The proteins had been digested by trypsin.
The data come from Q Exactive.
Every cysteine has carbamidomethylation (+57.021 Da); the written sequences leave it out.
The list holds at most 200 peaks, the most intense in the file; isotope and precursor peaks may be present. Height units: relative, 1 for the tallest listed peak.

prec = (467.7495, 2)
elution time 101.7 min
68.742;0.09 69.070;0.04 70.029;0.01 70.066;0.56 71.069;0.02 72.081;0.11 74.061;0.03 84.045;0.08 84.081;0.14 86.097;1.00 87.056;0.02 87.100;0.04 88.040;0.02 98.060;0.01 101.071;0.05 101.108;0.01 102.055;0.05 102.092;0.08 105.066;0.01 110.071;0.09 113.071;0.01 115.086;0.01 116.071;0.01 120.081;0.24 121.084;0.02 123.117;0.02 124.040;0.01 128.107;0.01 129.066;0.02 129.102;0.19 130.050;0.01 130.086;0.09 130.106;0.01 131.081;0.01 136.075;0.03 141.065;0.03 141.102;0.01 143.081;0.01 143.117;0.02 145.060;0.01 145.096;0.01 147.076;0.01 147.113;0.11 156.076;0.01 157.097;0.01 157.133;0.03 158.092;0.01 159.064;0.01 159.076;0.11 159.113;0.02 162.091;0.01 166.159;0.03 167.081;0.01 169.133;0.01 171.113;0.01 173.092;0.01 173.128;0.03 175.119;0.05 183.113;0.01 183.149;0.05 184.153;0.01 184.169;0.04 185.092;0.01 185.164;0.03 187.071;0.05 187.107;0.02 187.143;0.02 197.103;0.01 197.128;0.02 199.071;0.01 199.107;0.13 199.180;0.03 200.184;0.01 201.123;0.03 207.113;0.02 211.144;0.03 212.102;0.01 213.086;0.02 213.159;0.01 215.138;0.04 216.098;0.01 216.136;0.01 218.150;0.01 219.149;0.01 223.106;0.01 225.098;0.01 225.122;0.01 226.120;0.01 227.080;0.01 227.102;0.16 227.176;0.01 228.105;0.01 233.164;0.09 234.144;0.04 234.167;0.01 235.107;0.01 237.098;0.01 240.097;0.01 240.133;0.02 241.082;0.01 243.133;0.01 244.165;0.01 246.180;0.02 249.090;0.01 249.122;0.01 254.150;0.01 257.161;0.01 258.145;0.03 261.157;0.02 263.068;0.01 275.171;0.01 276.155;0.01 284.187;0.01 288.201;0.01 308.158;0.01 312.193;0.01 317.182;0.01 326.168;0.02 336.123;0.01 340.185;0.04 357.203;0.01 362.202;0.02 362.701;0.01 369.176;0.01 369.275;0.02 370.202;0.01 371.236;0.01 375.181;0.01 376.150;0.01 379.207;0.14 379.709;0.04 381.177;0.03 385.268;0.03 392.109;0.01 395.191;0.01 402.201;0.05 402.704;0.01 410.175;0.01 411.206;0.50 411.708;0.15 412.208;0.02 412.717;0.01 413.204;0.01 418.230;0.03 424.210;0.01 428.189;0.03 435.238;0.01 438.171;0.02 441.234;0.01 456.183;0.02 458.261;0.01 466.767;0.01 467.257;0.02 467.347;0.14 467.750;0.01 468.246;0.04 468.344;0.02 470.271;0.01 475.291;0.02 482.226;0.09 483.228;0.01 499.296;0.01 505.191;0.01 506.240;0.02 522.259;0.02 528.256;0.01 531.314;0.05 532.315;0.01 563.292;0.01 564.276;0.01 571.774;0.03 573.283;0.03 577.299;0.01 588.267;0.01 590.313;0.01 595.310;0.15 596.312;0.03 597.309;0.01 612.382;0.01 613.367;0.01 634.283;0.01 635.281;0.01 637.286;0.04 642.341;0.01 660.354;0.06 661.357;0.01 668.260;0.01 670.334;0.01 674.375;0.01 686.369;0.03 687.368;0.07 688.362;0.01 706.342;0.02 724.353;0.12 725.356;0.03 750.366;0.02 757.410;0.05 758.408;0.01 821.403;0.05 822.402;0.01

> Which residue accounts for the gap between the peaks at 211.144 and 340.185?
The gap comes to 129.041. The residue that fits is glutamate (E), residue mass 129.043.

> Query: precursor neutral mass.
The value is 933.484 Da, the product of (m/z − 1.00728) and 2.

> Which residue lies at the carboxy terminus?
Lysine, K.

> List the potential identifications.
IPEITM[Oxidation]SK
Match confidence: near certain, 99%
Also possible: nothing close

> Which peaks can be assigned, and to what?
immonium L/I (86.097) | immonium P (70.066) | y7++ (411.206) | y1-H2O (129.102) | PE internal (227.102) | y5 (595.310) | y7++ isotope (411.708) | y7-CH4SO++ (379.207) | immonium K-NH3 (84.081) | PE-CO internal (199.107) | y6 (724.353) | y1 (147.113) | y1-NH3 (130.086) | y4 (482.226) | immonium E-H2O (84.045) | y6-CH4SO (660.354) | a2 (183.149) | y5-CH4SO (531.314) | y7 (821.403) | immonium E (102.055) | y7-CH4SO (757.410) | y7-H2O++ (402.201) | immonium L/I isotope (87.100) | y7-CH4SO++ isotope (379.709) | b3 (340.185) | IT internal (215.138) | y2 (234.144) | b2 (211.144) | immonium T (74.061) | y5 isotope (596.312) | y6 isotope (725.356) | y4-CH4SO (418.230) | y3 (381.177) | IT-H2O internal (197.128) | IT-CO internal (187.143) | y6-H2O (706.342) | y7++ 2nd isotope (412.208) | immonium P isotope (71.069) | y7 isotope (822.402) | y2-H2O (216.136) | y6-CH4SO isotope (661.357) | y7-CH4SO isotope (758.408) | y7-H2O++ isotope (402.704) | y3-CH4SO (317.182) | TM[Oxidation] internal (249.090) | y5-H2O (577.299) | PE internal isotope (228.105) | prec++ (467.750) | EI internal (243.133) | y4 isotope (483.228) | TM[Oxidation]S internal (336.123) | immonium K (101.108) | a2 isotope (184.153) | PEIT internal (441.234) | a3 (312.193) | y1-H2O isotope (130.106) | PEITM[Oxidation] internal (588.267) | EI-H2O internal (225.122) | y5-CH4SO isotope (532.315)

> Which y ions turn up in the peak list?
y1, y2, y3, y4, y5, y6 and y7.

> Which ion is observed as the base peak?
m/z 86.097 is assigned as immonium L/I, that is, the immonium ion of leucine or isoleucine.

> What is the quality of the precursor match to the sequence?
Error in ppm: +0.4 (calculated m/z 467.7493).